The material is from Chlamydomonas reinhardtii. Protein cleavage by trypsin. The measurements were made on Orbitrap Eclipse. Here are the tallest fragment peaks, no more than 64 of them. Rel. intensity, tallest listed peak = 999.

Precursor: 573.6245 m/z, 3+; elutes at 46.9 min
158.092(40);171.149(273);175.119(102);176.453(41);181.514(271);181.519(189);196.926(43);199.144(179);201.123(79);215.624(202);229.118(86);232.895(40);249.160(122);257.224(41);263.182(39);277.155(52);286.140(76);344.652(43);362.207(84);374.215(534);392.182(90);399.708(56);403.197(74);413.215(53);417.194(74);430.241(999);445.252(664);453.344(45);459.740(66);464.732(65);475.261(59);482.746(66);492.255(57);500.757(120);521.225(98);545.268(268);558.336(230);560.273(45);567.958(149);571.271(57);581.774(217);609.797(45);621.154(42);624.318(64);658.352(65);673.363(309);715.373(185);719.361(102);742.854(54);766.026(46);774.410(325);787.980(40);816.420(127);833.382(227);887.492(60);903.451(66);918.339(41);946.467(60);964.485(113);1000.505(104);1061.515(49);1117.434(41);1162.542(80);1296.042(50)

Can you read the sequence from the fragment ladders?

Precursor: m/z 573.6245; charge: 3+; neutral mass: 1717.852 Da.

We read the y series from the C-terminus, starting from water plus a proton (19.018):
y1 175.119: +156.101 = R
y? 430.241: +255.122 = an unassigned stretch
y? 545.268: +115.027 = D
y? 658.352: +113.084 = L/I
y? 715.373: +57.021 = G
y? 1000.505: +285.132 = a gap consistent with E + R, or V + W
MH+ minus the last y ion: 718.35 = an unassigned stretch

b-ion ladder, read starting at the N-terminus, from a single proton (1.007):
b2 199.144: +198.137 = tentatively V + V
b3 362.207: +163.063 = Y
b? 719.361: +357.154 = an unassigned stretch
b? 816.420: +97.059 = P
b? 903.451: +87.031 = S
b? 1061.515: +158.064 = a gap consistent with A + S, or G + T

The complement of y 715.373 lies 101.04 from b 903.451: T

Together the steps give <gap 198.137>Y<gap 357.154>PSTGLD<gap 255.122>R, with each open stretch written as its mass. Leu and Ile weigh the same, so both are written L.

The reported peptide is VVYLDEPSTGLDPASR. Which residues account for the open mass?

198.137: VV, 198.137 by calculation
357.154: LDE, 357.154 by calculation
255.122: PAS, 255.122 by calculation
Calculated mass 1717.852 Da; observed 1717.852 Da.

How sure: 0.99
Assigned peaks: y4 (430.241), a2 (171.149), y5 (545.268), y4 2+ (215.624), y7 (715.373), b2 (199.144), b7 (816.420), y10 2+ (500.757), y10 (1000.505), b6 (719.361), y1 (175.119), internal-YLDE (521.225), internal-YLD (392.182), b3 (362.207), internal-PST (286.140), b8 (903.451), y6 (658.352), internal-PSTGLD (571.271), y8-H2O 2+ (399.708), y4-NH3 (413.215), b10 (1061.515), y1-NH3 (158.092)
Looks chimeric with: GTANM[+15.9949]KDVLTDLAGAAR, charge 3, m/z 573.96; its peaks: y4 (374.215), y5 (445.252), y6 (558.336), y7 (673.363), y8 (774.410), b8 (833.382), y9 (887.492), b9 (946.467), b11 (1162.542)